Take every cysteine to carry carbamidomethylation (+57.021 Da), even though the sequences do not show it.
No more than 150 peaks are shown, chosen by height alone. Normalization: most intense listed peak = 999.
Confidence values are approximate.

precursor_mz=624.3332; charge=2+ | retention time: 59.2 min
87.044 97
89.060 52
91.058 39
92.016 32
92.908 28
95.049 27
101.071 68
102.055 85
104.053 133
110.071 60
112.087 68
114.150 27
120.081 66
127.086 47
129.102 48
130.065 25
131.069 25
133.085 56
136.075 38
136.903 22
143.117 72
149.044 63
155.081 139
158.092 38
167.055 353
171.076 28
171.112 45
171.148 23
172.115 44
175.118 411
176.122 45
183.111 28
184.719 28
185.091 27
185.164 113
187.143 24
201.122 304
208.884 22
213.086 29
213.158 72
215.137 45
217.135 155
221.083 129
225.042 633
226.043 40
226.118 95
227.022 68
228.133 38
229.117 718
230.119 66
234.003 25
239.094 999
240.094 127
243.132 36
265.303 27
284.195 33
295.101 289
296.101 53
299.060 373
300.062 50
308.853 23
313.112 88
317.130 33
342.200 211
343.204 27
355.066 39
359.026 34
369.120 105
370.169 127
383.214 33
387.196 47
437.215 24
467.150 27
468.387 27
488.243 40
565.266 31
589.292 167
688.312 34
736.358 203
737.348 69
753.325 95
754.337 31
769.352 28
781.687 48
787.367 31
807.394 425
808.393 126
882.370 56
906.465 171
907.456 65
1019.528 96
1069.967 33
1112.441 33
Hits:
1) VELVAFTTPDR (confidence 99%)
PTMs: none; Formula: C56H90N14O18; Share of listed intensity explained: 35%; Cleavages seen: 8 of 10; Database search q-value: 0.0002; Protein: Serine--tRNA ligase (serS, A0A0K2GAW0); Organism: Nitrospira moscoviensis; Observed mass: 1246.652 Da; Order not fixed by the main ion series: V1-E2, P9-D10
Peak identities:
ion	m/z
immonium E	102.055
immonium R-17	112.087
immonium F	120.081
y1-17	158.092
y1	175.118
y1+i	176.122
a2	201.122
b2	229.117
b2+i	230.119
internal LVA	284.195
b3	342.200
b3+i	343.204
y3-17	370.169
y3	387.196
y4	488.243
y5	589.292
y6	736.358
y7	807.394
y7+i	808.393
y8	906.465

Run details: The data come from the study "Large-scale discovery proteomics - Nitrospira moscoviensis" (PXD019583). Taxon: Nitrospira moscoviensis. Enzymatic digestion was performed using trypsin. Instrument for these spectra: Q Exactive.